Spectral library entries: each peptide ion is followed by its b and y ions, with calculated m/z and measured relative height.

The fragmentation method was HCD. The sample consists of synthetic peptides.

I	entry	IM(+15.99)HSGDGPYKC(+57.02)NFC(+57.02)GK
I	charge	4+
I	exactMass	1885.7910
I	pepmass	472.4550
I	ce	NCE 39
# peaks
1076.465 = 18 "y8"
913.402 = 32 "y7"
785.307 = 73 "y6"
745.314 = 11 "y13++"
714.288 = 33 "b7"
657.266 = 8 "b6"
625.276 = 33 "y5"
615.773 = 15 "y10++"
587.263 = 19 "y9++"
542.239 = 10 "b5"
538.736 = 20 "y8++"
511.233 = 44 "y4"
457.205 = 13 "y7++"
398.186 = 15 "b3"
391.844 = 15 "y9+++"
364.165 = 100 "y3"
329.137 = 12 "b6++"
261.127 = 22 "b2"
243.112 = 7 "b4++"
204.134 = 75 "y2"
147.113 = 88 "y1"
$$$$

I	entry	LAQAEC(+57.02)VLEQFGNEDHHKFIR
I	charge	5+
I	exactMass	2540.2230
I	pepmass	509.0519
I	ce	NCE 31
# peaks
1399.687 = 1 "y11"
1252.618 = 2 "y10"
1195.597 = 1 "y9"
1081.554 = 2 "y8"
952.511 = 5 "y7"
885.450 = 12 "b8"
885.440 = 12 "y14++"
837.484 = 15 "y6"
828.898 = 24 "y13++"
772.366 = 12 "b7"
764.376 = 21 "y12++"
700.347 = 88 "y11++"
673.297 = 27 "b6"
626.813 = 100 "y10++"
598.302 = 23 "y9++"
590.629 = 4 "y14+++"
563.366 = 24 "y4"
513.267 = 21 "b5"
509.920 = 4 "y12+++"
476.759 = 11 "y7++"
467.234 = 12 "y11+++"
435.271 = 24 "y3"
419.246 = 35 "y6++"
418.211 = 5 "y10+++"
399.204 = 2 "y9+++"
384.224 = 18 "b4"
350.716 = 14 "y5++"
313.187 = 23 "b3"
288.203 = 7 "y2"
282.187 = 3 "y4++"
185.128 = 14 "b2"
175.119 = 20 "y1"
$$$$

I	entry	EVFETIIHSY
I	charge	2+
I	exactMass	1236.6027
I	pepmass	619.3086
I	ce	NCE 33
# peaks
1009.499 = 42 "y8"
862.430 = 30 "y7"
733.388 = 63 "y6"
632.340 = 18 "y5"
519.256 = 32 "y4"
505.253 = 5 "y8++"
406.172 = 100 "y3"
376.187 = 6 "b3"
269.113 = 10 "y2"
229.118 = 36 "b2"
182.081 = 8 "y1"
$$$$

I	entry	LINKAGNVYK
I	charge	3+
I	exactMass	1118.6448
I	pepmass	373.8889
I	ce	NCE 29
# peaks
893.484 = 9 "y8"
779.441 = 25 "y7"
711.415 = 2 "b7"
651.346 = 86 "y6"
580.309 = 36 "y5"
523.287 = 3 "y4"
503.788 = 45 "y9++"
447.246 = 100 "y8++"
409.245 = 6 "y3"
390.224 = 29 "y7++"
341.218 = 1 "b3"
310.176 = 33 "y2"
227.175 = 13 "b2"
147.113 = 27 "y1"
$$$$

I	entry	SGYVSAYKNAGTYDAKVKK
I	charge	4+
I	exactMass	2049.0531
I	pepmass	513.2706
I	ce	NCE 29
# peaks
1194.648 = 2 "y11"
1080.605 = 2 "y10"
1009.568 = 4 "y9"
952.546 = 2 "y8"
871.975 = 13 "y16++"
851.499 = 7 "y7"
822.441 = 66 "y15++"
778.925 = 15 "y14++"
743.407 = 18 "y13++"
688.435 = 12 "y6"
661.875 = 14 "y12++"
655.014 = 27 "y18+++"
636.007 = 29 "y17+++"
635.323 = 6 "b18+++"
597.828 = 14 "y11++"
581.653 = 74 "y16+++"
573.408 = 10 "y5"
548.630 = 100 "y15+++"
540.806 = 7 "y10++"
519.619 = 15 "y14+++"
505.287 = 14 "y9++"
502.371 = 3 "y4"
495.940 = 11 "y13+++"
476.777 = 8 "y8++"
441.586 = 3 "y12+++"
426.253 = 12 "y7++"
407.193 = 7 "b4"
374.276 = 6 "y3"
344.721 = 4 "y6++"
308.124 = 49 "b3"
287.208 = 24 "y5++"
275.208 = 6 "y2"
147.113 = 17 "y1"
145.061 = 30 "b2"
$$$$

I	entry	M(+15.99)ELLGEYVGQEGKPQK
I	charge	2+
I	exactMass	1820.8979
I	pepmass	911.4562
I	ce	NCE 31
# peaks
1545.827 = 8 "y14"
1432.743 = 36 "y13"
1319.659 = 77 "y12"
1262.638 = 13 "y11"
1133.595 = 32 "y10"
970.532 = 21 "y9"
951.449 = 3 "b8"
871.463 = 46 "y8"
852.381 = 5 "b7"
814.442 = 5 "y7"
774.374 = 2 "b14++"
773.417 = 10 "y14++"
716.875 = 5 "y13++"
689.317 = 6 "b6"
686.383 = 9 "y6"
660.333 = 4 "y12++"
557.341 = 15 "y5"
503.253 = 13 "b4"
500.319 = 4 "y4"
390.169 = 100 "b3"
372.224 = 43 "y3"
277.085 = 59 "b2"
147.113 = 4 "y1"
$$$$

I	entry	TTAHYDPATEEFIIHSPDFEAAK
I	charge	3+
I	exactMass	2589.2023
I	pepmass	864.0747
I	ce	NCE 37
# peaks
1363.580 = 22 "b12"
1227.637 = 6 "y11"
1216.512 = 41 "b11"
1114.553 = 27 "y10"
1087.469 = 19 "b10"
1001.469 = 55 "y9"
958.427 = 15 "b9"
951.468 = 9 "y17++"
864.410 = 100 "y8"
857.379 = 30 "b8"
777.378 = 90 "y7"
689.289 = 95 "b6"
680.325 = 9 "y6"
608.759 = 15 "b11++"
574.262 = 46 "b5"
565.298 = 38 "y5"
544.238 = 19 "b10++"
501.238 = 16 "y9++"
479.717 = 9 "b9++"
418.230 = 21 "y4"
411.199 = 55 "b4"
289.187 = 45 "y3"
218.150 = 37 "y2"
203.103 = 11 "b2"
147.113 = 55 "y1"
$$$$

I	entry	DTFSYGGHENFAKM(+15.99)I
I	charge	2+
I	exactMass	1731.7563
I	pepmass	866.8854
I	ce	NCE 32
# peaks
1454.634 = 10 "b13"
1369.620 = 6 "y12"
1326.539 = 26 "b12"
1282.589 = 10 "y11"
1255.501 = 23 "b11"
1119.525 = 21 "y10"
1108.433 = 19 "b10"
1062.504 = 6 "y9"
1005.482 = 9 "y8"
994.390 = 18 "b9"
868.423 = 6 "y7"
865.348 = 21 "b8"
809.372 = 3 "y14++"
801.338 = 15 "b14++"
758.848 = 8 "y13++"
739.381 = 10 "y6"
728.289 = 3 "b7"
685.314 = 13 "y12++"
671.267 = 3 "b6"
641.798 = 8 "y11++"
628.254 = 4 "b11++"
625.338 = 7 "y5"
560.266 = 6 "y10++"
531.755 = 2 "y9++"
503.245 = 4 "y8++"
478.269 = 16 "y4"
451.182 = 29 "b4"
433.177 = 48 "b8++"
407.232 = 45 "y3"
364.150 = 20 "b3"
279.137 = 100 "y2"
217.082 = 59 "b2"
132.102 = 2 "y1"
$$$$

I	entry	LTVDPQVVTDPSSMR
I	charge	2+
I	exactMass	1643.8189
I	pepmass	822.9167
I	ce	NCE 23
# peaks
1430.694 = 4 "y13"
1331.626 = 15 "y12"
1216.599 = 54 "y11"
1119.546 = 5 "y10"
1068.557 = 12 "b10"
991.488 = 15 "y9"
953.530 = 4 "b9"
892.419 = 52 "y8"
852.483 = 11 "b8"
793.351 = 39 "y7"
766.375 = 5 "y14++"
753.414 = 25 "b7"
715.851 = 15 "y13++"
692.303 = 14 "y6"
666.317 = 24 "y12++"
654.346 = 8 "b6"
608.803 = 100 "y11++"
577.276 = 41 "y5"
526.287 = 4 "b5"
429.234 = 37 "b4"
314.207 = 1 "b3"
215.139 = 17 "b2"
175.119 = 2 "y1"
$$$$